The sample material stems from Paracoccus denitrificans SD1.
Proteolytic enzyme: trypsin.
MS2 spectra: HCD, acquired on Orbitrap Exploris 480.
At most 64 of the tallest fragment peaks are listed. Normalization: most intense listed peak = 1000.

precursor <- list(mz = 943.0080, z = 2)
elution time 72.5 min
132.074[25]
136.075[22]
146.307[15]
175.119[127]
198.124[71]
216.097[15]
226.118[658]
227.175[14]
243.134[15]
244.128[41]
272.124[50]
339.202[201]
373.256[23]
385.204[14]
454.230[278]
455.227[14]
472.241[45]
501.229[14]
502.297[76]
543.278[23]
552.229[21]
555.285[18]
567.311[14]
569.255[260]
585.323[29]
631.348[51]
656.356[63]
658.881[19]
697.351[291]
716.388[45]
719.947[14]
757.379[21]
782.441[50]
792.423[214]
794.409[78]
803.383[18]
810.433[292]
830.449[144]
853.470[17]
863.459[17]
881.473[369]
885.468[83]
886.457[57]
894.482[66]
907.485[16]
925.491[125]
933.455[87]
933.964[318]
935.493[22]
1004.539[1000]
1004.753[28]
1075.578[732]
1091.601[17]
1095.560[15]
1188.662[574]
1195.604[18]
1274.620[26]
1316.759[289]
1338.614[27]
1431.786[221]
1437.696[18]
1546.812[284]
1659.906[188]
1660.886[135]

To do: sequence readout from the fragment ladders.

In neutral form, the 2+ precursor at m/z 943.0080 has a mass of 1884.001 Da.

Here is the y series, read from the C-terminus and starting from water plus a proton (19.018):
y1 175.119: +156.101 = R
y3 373.256: +198.137 = possibly V + V
y4 502.297: +129.041 = E
y5 631.348: +129.051 = E
y6 794.409: +163.061 = Y
y7 907.485: +113.076 = L/I
y8 1004.539: +97.054 = P
y9 1075.578: +71.039 = A
y10 1188.662: +113.084 = L/I
y11 1316.759: +128.097 = K
y12 1431.786: +115.027 = D
y13 1546.812: +115.026 = D
y14 1659.906: +113.094 = L/I
Between the last y ion and the whole peptide (MH+): 225.10 = possibly P + Q

b series from the N-terminal end, starting value H+ (1.007):
b2 226.118: +225.111 = possibly P + Q
b3 339.202: +113.084 = L/I
b4 454.230: +115.028 = D
b5 569.255: +115.025 = D
b6 697.351: +128.096 = K
b7 810.433: +113.082 = L/I
b8 881.473: +71.040 = A
b10 1091.601: +210.128 = possibly L/I + P

Combined: (225.111 Da)LDDKLAPLYEE(198.137 Da)R. These steps give only the mass of each gap. Any L could be I.

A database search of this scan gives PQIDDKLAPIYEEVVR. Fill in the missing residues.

225.111 = PQ (calculated 225.111)
198.137 = VV (calculated 198.137)
Whole peptide: calculated 1883.999 Da, measured 1884.001.

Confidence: secure, 99%
Fragment matches:
immonium Y: 136.075
y1+: 175.119
a2+: 198.124
b2+: 226.118
DK internal: 244.128
b3+: 339.202
y3+: 373.256
b4+: 454.230
IDDK internal: 472.241
y4+: 502.297
b5-NH3+: 552.229
b5+: 569.255
y5+: 631.348
y11++: 658.881
b6+: 697.351
y12++: 716.388
a7+: 782.441
b7-H2O+: 792.423
y6+: 794.409
b7+: 810.433
y14++: 830.449
b8-H2O+: 863.459
b8+: 881.473
y15-H2O++: 885.468
y15++: 894.482
y7+: 907.485
y8+: 1004.539
y9+: 1075.578
b10+: 1091.601
y10+: 1188.662
y11+: 1316.759
y12+: 1431.786
y13+: 1546.812
y14+: 1659.906